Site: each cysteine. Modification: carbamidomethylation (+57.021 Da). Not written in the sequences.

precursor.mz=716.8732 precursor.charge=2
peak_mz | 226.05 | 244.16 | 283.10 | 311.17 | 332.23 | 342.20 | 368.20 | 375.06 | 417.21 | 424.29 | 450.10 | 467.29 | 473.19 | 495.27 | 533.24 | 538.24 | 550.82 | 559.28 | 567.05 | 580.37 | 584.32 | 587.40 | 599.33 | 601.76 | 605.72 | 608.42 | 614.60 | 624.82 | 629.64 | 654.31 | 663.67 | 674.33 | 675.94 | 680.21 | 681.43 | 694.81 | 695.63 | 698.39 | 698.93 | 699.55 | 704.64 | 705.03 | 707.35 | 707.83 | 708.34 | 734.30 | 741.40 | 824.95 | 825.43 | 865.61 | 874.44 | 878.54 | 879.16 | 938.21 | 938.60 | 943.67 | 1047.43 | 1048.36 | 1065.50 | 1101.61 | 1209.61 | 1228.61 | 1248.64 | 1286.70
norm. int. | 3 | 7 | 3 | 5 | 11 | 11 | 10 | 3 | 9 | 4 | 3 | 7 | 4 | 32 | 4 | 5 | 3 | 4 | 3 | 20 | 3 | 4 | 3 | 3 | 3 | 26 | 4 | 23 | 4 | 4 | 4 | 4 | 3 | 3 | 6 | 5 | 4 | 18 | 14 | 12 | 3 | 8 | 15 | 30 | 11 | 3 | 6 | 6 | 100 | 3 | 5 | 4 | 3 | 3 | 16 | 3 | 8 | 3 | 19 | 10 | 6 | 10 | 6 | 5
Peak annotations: 599.33 [y5], 825.43 [y7], 938.60 [y8], 1101.61 [y9], 1248.64 [y10], 624.82 [y10++], 681.43 [y11++], 332.23 [b3], 495.27 [b4], 608.42 [b5], 1286.70 [b11], 467.29 [a4], 580.37 [a5], 707.83 [precursor-H2O++]
First choice: AIFYIPESHVEK
Conf.: 99%
Calculated monoisotopic mass: 1431.7398 Da
Cleavages seen: 7 of 11
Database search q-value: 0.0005
Species: Prymnesium parvum
Observed mass: 1431.732 Da

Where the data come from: The sample is from Prymnesium parvum. Recorded for this sample: strain: 12B1; material: lyophilized cell pellet; extract: tryptic peptides (urea/SDS lysate). Protease: trypsin. Instrument used: Orbitrap Fusion. Fragmentation used: CID. Fragment m/z values are accurate only to about 0.5.